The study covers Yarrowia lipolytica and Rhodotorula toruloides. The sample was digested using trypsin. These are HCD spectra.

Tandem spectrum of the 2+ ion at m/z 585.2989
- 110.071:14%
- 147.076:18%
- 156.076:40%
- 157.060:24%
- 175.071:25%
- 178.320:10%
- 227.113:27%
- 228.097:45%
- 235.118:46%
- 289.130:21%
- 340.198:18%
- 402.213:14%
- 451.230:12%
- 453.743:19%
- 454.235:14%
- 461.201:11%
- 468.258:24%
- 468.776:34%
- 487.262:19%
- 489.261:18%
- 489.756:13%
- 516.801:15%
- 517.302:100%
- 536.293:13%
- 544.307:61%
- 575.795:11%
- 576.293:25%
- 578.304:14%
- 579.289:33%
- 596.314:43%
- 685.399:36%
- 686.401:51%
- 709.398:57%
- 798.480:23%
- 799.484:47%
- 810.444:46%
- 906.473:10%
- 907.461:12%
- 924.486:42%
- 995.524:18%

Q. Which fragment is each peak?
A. 156.076 y1+ +H; 227.113 y2+ +A; 340.198 y3+ +L; 468.258 y4+ +Q; 596.314 y5+ +Q; 709.398 y6+ +L; 810.444 y7+ +T; 924.486 y8+ +N; 995.524 y9+ +A; 175.071 b2+ +SS; 461.201 b5+ +ANT; 451.230 y4-NH3+; 579.289 y5-NH3+; 906.473 y8-H2O+; 907.461 y8-NH3+; 453.743 y8-H2O++; 454.235 y8-NH3++; 489.261 y9-H2O++; 489.756 y9-NH3++; 157.060 b2-H2O+; 228.097 b3-H2O+; 147.076 a2+; 576.293 parent-H2O++; 110.071 immonium H

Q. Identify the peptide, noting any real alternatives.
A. SSANTLQQLAH
P(correct): 99%

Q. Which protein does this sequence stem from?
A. PX domain-containing protein (AAT19DRAFT_12036, A0A2T0AF50, Rhodotorula toruloides), residues 999 to 1009; the same sequence is also encoded elsewhere (other genes: 1).